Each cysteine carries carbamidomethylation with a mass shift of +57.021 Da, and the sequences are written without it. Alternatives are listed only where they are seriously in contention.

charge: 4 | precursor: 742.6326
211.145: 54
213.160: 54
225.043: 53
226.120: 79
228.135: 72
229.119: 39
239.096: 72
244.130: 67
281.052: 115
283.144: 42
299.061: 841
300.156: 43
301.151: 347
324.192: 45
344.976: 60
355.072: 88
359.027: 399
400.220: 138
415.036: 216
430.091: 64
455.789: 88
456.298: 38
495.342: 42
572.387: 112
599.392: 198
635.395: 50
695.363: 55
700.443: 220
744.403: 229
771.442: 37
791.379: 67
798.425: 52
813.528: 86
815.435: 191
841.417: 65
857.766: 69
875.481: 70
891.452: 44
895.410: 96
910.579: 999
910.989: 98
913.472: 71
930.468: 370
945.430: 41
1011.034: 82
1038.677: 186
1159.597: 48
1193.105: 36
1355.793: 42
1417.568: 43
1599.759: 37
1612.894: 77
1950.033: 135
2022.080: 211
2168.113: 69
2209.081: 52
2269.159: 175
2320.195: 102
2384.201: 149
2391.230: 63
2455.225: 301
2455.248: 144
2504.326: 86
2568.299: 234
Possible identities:
* TAQVLADTM(ox)AEAHAWAMDKPITPTLIR (99%)
Modified residues: oxidation on M9
Molecular formula: C130H211N35O40S2
Precursor error: +0.6 ppm
Observed mass: 2966.501 Da
Marked peaks: 211.145 -> int PI, 213.160 -> int VL, 228.135 -> int QV, 244.130 -> int DK, 283.144 -> b3-H2O, 300.156 -> int LAD, 301.151 -> b3, 400.220 -> b4, 455.789 -> y8^2+, 599.392 -> y5, 700.443 -> y6, 771.442 -> y13^2+, 798.425 -> y14-NH3^2+, 813.528 -> y7, 875.481 -> y15^2+, 910.579 -> y8, 910.989 -> y16^2+, 1011.034 -> y18^2+, 1038.677 -> y9, 1355.793 -> y12, 1612.894 -> y14, 1950.033 -> y17, 2168.113 -> y19, 2269.159 -> y20, 2320.195 -> y21-CH4SO, 2384.201 -> y21, 2391.230 -> y22-CH4SO, 2455.225 -> y22, 2504.326 -> y23-CH4SO, 2568.299 -> y23

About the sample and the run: Derived from Enterobacter cloacae. Recorded for this sample: strain: ATCC 23355; material: cell lysate; extract: streptavidin enrichment of click-labelled proteins. Peptides were produced with trypsin as the protease. Analysis was carried out on Q Exactive Plus. Note that fragments of known charge are reported as if singly charged.